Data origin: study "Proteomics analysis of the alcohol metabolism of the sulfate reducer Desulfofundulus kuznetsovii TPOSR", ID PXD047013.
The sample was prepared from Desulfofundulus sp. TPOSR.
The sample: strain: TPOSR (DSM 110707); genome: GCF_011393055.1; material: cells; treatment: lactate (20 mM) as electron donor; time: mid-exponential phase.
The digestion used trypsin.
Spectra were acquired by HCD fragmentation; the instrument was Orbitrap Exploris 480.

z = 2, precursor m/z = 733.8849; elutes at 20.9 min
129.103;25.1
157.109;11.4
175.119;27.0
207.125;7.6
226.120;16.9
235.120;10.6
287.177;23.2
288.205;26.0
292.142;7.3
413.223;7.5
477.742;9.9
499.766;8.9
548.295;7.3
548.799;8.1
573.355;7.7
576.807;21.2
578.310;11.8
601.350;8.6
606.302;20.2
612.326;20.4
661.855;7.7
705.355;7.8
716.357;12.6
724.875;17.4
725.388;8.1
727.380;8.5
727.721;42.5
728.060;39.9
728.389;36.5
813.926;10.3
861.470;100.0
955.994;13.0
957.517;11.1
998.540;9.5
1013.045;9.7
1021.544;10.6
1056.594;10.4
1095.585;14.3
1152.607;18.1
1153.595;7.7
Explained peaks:
  861.470 y7
  175.119 y1
  576.807 y10^2+
  612.326 y11^2+
  606.302 b7
  1152.607 y10
  724.875 p-H2O^2+
  226.120 b3-H2O
  1095.585 y9
  578.310 a7
  157.109 y1-H2O
  235.120 PH internal
  998.540 y8
  499.766 y8^2+
  601.350 y5
  548.799 y9^2+ isotope
  661.855 y12^2+
  207.125 PH-CO internal
  292.142 GPH internal
  548.295 y9^2+
Interpretation: GSVAGPHPYPVMVR
P(correct): 99%
Elemental formula: C66H103N19O17S | Calculated mass: 1465.7500 Da | Intensity explained: 52% | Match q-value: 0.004 | Residues the ladder does not order: G1-S2, P8-Y9, P10-V13